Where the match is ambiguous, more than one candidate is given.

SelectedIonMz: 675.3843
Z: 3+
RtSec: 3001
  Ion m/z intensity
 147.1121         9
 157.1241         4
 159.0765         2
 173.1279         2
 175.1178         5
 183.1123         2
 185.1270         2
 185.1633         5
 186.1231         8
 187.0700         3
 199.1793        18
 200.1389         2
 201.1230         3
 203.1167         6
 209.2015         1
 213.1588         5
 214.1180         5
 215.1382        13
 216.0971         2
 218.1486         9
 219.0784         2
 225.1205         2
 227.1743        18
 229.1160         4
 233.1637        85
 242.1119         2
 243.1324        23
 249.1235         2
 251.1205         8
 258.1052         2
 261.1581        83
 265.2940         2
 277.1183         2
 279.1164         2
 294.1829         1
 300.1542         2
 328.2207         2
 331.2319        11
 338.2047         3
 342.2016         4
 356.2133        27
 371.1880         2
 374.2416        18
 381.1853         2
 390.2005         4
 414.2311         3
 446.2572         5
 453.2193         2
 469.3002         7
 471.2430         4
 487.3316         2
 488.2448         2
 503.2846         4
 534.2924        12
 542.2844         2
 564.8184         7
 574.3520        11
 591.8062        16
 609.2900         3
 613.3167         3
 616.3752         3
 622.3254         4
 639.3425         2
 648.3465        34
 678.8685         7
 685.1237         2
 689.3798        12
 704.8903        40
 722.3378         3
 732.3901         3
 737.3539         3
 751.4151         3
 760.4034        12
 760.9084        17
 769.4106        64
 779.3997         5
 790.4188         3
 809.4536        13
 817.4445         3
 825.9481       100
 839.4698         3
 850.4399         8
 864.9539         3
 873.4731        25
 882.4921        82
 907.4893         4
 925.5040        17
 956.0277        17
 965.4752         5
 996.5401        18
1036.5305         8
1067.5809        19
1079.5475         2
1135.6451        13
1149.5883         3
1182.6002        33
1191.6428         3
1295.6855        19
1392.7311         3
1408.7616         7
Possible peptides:
1. LFLLELLDAAVHDKDLAK (99%)
Modifications: none
Molecular formula: C94H154N22O27
Calculated monoisotopic mass: 2023.1354 Da
Precursor error: -2.1 ppm
Matched intensity: 80%
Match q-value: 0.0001
Measured neutral mass: 2023.131 Da
Annotated peaks:
147.11: y1
159.08: internal DA-CO
185.13: internal LA
187.07: internal DA
199.18: internal LL-CO
200.14: y2-H2O
201.12: y2-NH3
215.14: internal LE-CO
218.15: y2
225.12: internal LE-H2O
227.17: internal LL
229.12: internal LD
233.16: a2
243.13: internal LE
258.11: internal DAA
261.16: b2
300.15: internal LDA
331.23: y3
338.20: internal LLE-H2O
342.20: internal LLD
356.21: internal LLE
371.19: internal LDAA
374.24: b3
381.19: internal HDK
446.26: y4
469.30: internal LLEL
471.24: internal ELLD
503.28: internal FLLE
534.29: y10²⁺
574.35: y5
591.81: y11²⁺
639.34: y12-H2O²⁺
648.35: y12²⁺
689.38: y6
704.89: y13²⁺
760.40: y14-H2O²⁺
760.91: y14-H2O²⁺ 13C
769.41: y14²⁺
817.44: y15-NH3²⁺
825.95: y15²⁺
882.49: y16²⁺
907.49: y8-H2O
925.50: y8
956.03: y17²⁺
996.54: y9
1067.58: y10
1182.60: y11
1295.69: y12
1408.76: y13

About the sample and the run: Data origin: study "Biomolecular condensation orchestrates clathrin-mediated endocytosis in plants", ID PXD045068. Species sampled: Arabidopsis thaliana. Sample conditions: strain: PSB-D; material: cell suspension culture. Proteins were subjected to digestion with trypsin. Spectrometer: Q Exactive.